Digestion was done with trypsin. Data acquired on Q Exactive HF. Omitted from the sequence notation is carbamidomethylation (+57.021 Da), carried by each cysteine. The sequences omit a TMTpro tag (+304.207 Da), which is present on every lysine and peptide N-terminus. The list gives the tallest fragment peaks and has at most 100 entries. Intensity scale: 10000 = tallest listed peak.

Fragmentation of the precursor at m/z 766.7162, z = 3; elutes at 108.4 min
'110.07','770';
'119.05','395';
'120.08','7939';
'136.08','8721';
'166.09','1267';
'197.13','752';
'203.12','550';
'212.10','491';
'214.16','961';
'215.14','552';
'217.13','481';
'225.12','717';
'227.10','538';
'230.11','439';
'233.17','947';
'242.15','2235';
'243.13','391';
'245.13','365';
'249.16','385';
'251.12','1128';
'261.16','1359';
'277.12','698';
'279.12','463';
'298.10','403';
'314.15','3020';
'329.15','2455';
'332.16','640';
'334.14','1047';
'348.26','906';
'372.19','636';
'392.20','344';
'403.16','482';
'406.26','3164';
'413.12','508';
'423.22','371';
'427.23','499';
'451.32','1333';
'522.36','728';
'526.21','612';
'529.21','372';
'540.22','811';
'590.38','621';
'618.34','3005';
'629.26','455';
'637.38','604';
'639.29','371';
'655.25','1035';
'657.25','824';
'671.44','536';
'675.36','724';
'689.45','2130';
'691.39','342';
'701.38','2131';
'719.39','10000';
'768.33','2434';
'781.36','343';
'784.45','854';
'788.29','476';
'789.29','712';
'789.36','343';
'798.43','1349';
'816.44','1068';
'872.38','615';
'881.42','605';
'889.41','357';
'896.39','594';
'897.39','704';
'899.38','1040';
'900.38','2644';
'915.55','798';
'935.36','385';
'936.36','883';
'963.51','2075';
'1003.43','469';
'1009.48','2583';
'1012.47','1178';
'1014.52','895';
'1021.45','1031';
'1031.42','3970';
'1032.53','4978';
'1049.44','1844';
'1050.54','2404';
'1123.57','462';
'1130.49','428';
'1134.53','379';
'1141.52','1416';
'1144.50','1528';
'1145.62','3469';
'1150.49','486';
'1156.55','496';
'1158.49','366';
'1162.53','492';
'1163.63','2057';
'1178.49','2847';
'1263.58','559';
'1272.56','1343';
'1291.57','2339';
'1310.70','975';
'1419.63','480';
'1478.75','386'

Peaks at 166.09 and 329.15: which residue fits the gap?
Peak-to-peak difference 163.06; matches tyrosine (Y), residue mass 163.06.

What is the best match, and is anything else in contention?
TPDTPFSLFEGMAGTIYF
Assignment confidence: 99%
Alternatives: none found

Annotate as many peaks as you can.
120.08 immonium F, 136.08 immonium Y, 166.09 y1, 197.13 TI-H2O internal, 212.10 AGT-H2O internal, 215.14 TI internal, 217.13 PF-CO internal, 230.11 AGT internal, 233.17 LF-CO internal, 245.13 PF internal, 261.16 LF internal, 277.12 FE internal, 314.15 PFS-H2O internal, 329.15 y2, 332.16 PFS internal, 334.14 FEG internal, 406.26 b1, 618.34 b3, 691.39 a4, 701.38 b4-H2O, 719.39 b4, 798.43 b5-H2O, 816.44 b5, 963.51 b6, 1032.53 b7-H2O, 1050.54 b7, 1145.62 b8-H2O, 1163.63 b8, 1310.70 b9, 1478.75 b11-H2O

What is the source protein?
Glutathione S-transferase LANCL1 (Lancl1, Q9QX69), residues 365 to 382.